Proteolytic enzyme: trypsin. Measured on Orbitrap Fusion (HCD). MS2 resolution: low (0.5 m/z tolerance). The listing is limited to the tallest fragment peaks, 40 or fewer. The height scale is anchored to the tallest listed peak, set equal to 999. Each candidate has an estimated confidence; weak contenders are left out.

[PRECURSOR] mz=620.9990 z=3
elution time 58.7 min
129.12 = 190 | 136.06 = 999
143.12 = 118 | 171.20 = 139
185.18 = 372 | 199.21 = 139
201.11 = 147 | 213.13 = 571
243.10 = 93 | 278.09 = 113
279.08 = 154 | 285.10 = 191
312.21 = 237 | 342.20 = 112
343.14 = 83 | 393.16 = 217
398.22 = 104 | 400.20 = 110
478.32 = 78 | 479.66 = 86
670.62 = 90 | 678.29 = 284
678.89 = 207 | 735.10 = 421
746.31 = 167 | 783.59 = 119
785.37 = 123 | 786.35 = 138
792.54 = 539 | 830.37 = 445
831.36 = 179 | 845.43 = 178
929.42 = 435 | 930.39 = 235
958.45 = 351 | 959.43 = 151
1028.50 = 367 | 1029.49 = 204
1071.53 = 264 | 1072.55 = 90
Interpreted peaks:
mz,ion
746.31,y(6)
845.43,y(7)
958.45,y(8)
479.66,y(8) 2+
1071.53,y(9)
678.29,y(12) 2+
735.10,y(13) 2+
792.54,y(14) 2+
278.09,b(3)
393.16,b(4)
783.59,y(14)-H2O 2+
478.32,a(5)
785.37,b(15)-NH3 2+ or b(15)-H2O 2+
136.06,immonium Y
959.43,y(8) 13C
1072.55,y(9) 13C
Peptide call: GGYDINGLILVEREGQK
Estimated confidence: probable
Elemental formula: C81H133N23O27
Calculated mass: 1859.9741 Da
Precursor error: +0.6 ppm
Matched intensity: 45%
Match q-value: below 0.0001
Neutral mass: 1859.975 Da
Order not fixed by the main ion series: G1-Y3, N6-L8, E12-K17